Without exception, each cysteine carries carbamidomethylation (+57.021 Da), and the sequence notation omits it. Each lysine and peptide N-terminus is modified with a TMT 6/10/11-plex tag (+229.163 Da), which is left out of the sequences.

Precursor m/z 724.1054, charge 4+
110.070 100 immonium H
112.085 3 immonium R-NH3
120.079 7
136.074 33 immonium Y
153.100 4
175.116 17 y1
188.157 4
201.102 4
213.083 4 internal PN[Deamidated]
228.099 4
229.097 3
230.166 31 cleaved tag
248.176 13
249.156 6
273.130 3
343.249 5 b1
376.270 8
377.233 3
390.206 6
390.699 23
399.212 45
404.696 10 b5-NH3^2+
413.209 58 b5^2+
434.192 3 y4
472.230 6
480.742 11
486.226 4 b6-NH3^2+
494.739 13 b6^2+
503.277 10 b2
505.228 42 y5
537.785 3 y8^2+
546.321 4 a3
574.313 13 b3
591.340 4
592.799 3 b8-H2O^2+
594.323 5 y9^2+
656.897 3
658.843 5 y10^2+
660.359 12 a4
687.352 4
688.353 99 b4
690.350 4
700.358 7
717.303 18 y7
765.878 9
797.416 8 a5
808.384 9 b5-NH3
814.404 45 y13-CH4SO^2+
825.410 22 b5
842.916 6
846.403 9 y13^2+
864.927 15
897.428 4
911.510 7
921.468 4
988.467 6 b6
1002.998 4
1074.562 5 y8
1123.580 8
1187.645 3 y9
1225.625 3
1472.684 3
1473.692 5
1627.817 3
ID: ICANHYITPM[Oxidation]MELKPN[Deamidated]AGSDR
P(correct): 0.55
Other contenders: ICANHYITPMM[Oxidation]ELKPN[Deamidated]AGSDR 0.45
Localization is not certain.

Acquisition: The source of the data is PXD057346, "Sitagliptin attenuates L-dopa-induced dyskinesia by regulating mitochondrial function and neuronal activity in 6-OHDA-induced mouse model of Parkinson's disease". This one is from Mus musculus. Sample conditions: run type: fraction series; material: striatum; mixed conditions: vehicle + L-dopa and sitagliptin + L-dopa; fraction: fraction 07. Cleaved with trypsin. Fragment spectra were generated by HCD and measured on Orbitrap Exploris 240.